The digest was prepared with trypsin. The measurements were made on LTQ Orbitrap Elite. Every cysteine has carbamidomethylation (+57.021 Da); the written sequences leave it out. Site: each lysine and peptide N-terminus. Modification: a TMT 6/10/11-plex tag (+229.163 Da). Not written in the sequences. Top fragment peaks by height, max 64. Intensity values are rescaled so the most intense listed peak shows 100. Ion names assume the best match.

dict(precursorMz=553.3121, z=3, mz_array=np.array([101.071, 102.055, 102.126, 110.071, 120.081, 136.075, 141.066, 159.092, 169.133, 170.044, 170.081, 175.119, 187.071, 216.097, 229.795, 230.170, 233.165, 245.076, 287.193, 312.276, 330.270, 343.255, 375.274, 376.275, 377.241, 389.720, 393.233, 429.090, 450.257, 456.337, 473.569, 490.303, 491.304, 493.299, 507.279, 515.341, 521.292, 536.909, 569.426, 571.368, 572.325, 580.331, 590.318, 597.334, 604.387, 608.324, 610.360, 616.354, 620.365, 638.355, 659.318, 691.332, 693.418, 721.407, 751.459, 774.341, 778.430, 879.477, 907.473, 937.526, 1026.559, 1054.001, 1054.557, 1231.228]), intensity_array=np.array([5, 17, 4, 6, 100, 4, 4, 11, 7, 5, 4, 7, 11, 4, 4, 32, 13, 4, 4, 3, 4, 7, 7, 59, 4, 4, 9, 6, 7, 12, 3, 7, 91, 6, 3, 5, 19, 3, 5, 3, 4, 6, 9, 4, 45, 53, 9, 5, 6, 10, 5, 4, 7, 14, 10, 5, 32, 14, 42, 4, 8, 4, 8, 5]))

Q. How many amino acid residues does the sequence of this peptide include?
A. The peptide has 11 residues.

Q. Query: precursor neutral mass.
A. 1656.914 Da = 3 × (m/z − 1.00728).

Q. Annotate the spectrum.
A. 102.055: imm E; 120.081: imm F; 136.075: imm Y; 187.071: int. GE; 216.097: int. GAS; 230.170: cleaved tag; 376.275: y1; 393.233: b1; 450.257: b2; 491.304: y2; 493.299: a3; 521.292: b3; 580.331: a4; 590.318: b4-H2O; 604.387: y3; 608.324: b4; 693.418: a5; 721.407: b5; 751.459: y4; 778.430: b6; 879.477: a7; 907.473: b7; 937.526: y6

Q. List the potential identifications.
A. YGASIGEFIDK (0.99)

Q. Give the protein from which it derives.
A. ATP synthase peripheral stalk subunit b, mitochondrial (Atp5pb, P19511), residues 116 to 126.

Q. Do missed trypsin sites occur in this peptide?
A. No site was missed.